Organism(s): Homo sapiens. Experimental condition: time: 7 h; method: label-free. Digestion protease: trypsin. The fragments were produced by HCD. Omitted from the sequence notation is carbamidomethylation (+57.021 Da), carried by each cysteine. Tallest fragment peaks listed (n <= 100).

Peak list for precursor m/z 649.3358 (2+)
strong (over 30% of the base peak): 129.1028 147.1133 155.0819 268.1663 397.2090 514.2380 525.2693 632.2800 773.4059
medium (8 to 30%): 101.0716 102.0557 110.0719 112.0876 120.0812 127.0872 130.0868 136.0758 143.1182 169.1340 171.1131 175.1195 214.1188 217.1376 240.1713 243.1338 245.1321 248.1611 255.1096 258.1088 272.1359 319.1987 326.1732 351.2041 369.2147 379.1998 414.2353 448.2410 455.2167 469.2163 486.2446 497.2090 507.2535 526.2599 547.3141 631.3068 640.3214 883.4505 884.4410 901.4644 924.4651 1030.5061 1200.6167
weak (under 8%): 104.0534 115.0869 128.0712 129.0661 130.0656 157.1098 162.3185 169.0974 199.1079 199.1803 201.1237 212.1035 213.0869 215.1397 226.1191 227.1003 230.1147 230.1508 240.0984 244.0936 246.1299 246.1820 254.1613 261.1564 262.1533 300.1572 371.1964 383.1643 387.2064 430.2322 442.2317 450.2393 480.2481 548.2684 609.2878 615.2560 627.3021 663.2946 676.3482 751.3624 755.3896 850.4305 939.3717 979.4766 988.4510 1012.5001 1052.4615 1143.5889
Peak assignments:
147.1133  y1
248.1611  y2
319.1987  y3
448.2410  y4
547.3141  y5
676.3482  y6
773.4059  y7
387.2064  y7^2
901.4644  y8
1030.5061  y9
1143.5889  y10
1200.6167  y11
155.0819  b2
268.1663  b3
397.2090  b4
525.2693  b5
751.3624  b7
850.4305  b8
979.4766  b9
129.1028  y1-H2O
130.0868  y1-NH3
230.1508  y2-H2O
430.2322  y4-H2O
755.3896  y7-H2O
883.4505  y8-H2O
884.4410  y8-NH3
442.2317  y8-H2O^2
1012.5001  y9-H2O
379.1998  b4-H2O
507.2535  b5-H2O
127.0872  a2
240.1713  a3
369.2147  a4
143.1182  int(GL-CO)
171.1131  int(GL)
215.1397  int(LE-CO)
226.1191  int(QP)
230.1147  int(EQ-CO)
240.0984  int(EQ-H2O)
243.1338  int(LE)
258.1088  int(EQ)
300.1572  int(GLE)
326.1732  int(PEV)
371.1964  int(LEQ)
455.2167  int(PEVE)
627.3021  int(PEVEAT)
101.0716  imm Q
102.0557  imm E
Interpretation: PGLEQPEVEATK
Certainty: almost certain
Not ruled out: -
Modifications: none; Theoretical neutral mass: 1296.6561 Da; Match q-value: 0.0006; Order not shown by the fragments: none